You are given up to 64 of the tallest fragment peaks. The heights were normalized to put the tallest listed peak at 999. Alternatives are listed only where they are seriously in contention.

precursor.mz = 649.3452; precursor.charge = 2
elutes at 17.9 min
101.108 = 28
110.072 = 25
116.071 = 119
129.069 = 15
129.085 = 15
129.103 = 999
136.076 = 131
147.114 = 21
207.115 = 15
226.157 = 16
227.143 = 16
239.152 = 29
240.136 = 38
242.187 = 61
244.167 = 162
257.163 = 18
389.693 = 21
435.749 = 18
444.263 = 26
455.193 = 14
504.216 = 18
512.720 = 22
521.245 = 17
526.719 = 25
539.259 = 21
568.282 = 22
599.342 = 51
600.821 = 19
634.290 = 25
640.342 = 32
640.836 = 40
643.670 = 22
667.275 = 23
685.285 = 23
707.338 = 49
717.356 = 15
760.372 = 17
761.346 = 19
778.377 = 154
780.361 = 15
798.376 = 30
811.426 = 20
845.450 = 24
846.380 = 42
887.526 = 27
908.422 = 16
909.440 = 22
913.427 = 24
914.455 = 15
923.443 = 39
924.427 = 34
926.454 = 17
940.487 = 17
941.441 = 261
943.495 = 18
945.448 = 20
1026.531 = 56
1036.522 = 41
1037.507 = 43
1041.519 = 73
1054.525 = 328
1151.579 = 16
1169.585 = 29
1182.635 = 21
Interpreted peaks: y1 +P (116.071) | y2 +K (244.167) | y7 (811.426) | y8 +E (940.487) | y9 +T (1041.519) | y10 +Q (1169.585) | b2 +KQ (257.163) | b6 (707.338) | b7 +A (778.377) | b7^2 (389.693) | b8 +Y (941.441) | b9 +I (1054.525) | b10 +K (1182.635) | y2-H2O (226.157) | y2-NH3 (227.143) | y10-H2O (1151.579) | b2-H2O (239.152) | b2-NH3 (240.136) | b7-H2O (760.372) | b7-NH3 (761.346) | b8-H2O (923.443) | b8-NH3 (924.427) | b9-H2O (1036.522) | b9-NH3 (1037.507) | a1 (101.108) | a9 (1026.531) | prec-H2O^2 (640.342) | prec-NH3^2 (640.836) | internal-IK (242.187) | internal-GYAY (455.193) | imm. Y (136.076)
Leading candidate: KQTEGYAYIKP
Match probability: 0.99
Other contenders: none
Precursor error: +3.4 ppm
Bond coverage: 9 of 10
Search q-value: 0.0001
Source protein: Uncharacterized protein (SAMN02745219_02731, A0A1M6JXW8)
Position in protein: 118-128
Precursor neutral mass: 1296.676 Da

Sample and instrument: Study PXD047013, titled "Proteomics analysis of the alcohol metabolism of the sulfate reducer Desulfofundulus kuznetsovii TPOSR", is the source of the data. Biological source: Desulfofundulus sp. TPOSR. Conditions of this sample: strain: TPOSR (DSM 110707); genome: GCF_011393055.1; material: cells; treatment: lactate (20 mM) as electron donor; time: mid-exponential phase. Proteins were cut into peptides with trypsin. Instrument: Orbitrap Exploris 480 (fragmentation by HCD).